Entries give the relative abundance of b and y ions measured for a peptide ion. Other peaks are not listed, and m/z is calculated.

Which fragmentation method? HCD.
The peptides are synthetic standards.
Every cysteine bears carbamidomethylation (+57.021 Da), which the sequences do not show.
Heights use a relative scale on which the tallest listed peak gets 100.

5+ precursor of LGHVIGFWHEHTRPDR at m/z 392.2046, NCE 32
171.11,9 b2
175.12,57 y1
308.17,32 b3
322.68,5 y5++
349.84,31 y8+++
387.20,12 y3
391.21,21 y6++
407.24,13 b4
411.87,16 y9+++
455.73,50 y7++
460.89,7 y10+++
479.90,28 y11+++
517.59,23 y12+++
524.26,100 y8++
550.61,5 y13+++
617.30,38 y9++
690.83,7 y10++
719.34,56 y11++
775.88,7 y12++

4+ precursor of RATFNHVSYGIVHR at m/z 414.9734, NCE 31
156.59,13 y2++
175.12,49 y1
206.13,18 y3++
262.67,3 y4++
291.18,7 y5++
312.18,87 y2
329.19,5 b3
364.19,60 b6++
372.71,5 y6++
394.54,8 y10+++
411.25,100 y3
413.72,31 b7++
416.23,6 y7++
449.24,9 b12+++
457.24,46 b8++
476.26,12 b4
524.33,6 y4
534.29,9 y9++
538.77,7 b9++
567.28,99 b10++
581.35,26 y5
590.30,57 b5
591.31,20 y10++
715.37,9 y12++
727.36,21 b6
744.42,5 y6
831.45,8 y7

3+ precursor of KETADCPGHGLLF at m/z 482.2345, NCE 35
166.09,100 y1
258.14,4 b2
273.13,1 b5++
279.17,4 y2
353.15,1 b6++
359.19,2 b3
370.71,1 y7++
430.23,2 b4
498.71,17 b9++
527.22,59 b10++
545.26,7 b5
583.77,14 b11++
586.33,1 y5
594.28,1 y11++
640.31,2 b12++
705.29,2 b6
740.41,3 y7
859.36,3 b8
1053.44,1 b10

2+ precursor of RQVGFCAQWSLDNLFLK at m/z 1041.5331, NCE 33
147.11,41 y1
260.20,61 y2
285.17,12 b2
384.24,19 b3
407.27,67 y3
441.26,5 b4
474.23,4 b8++
520.35,18 y4
567.27,23 b9++
588.33,19 b5
610.79,20 b10++
634.39,41 y5
667.33,6 b11++
724.84,31 b12++
748.36,21 b6
749.42,16 y6
781.86,44 b13++
819.39,27 b7
838.40,100 b14++
862.50,7 y7
911.94,7 b15++
947.45,84 b8
949.54,15 y8
968.48,2 b16++
1133.53,53 b9
1135.61,9 y9
1220.56,25 b10
1333.65,20 b11
1448.67,55 b12
1562.72,17 b13
1675.80,10 b14
1822.87,7 b15
1935.95,2 b16

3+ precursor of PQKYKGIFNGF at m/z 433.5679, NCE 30
166.09,100 y1
223.11,31 y2
226.12,27 b2
323.19,4 b5++
351.70,2 b6++
354.21,6 b3
408.24,15 b7++
481.78,20 b8++
517.28,5 b4
538.80,5 b9++
567.31,10 b10++
645.37,3 b5
702.39,5 b6
815.48,3 b7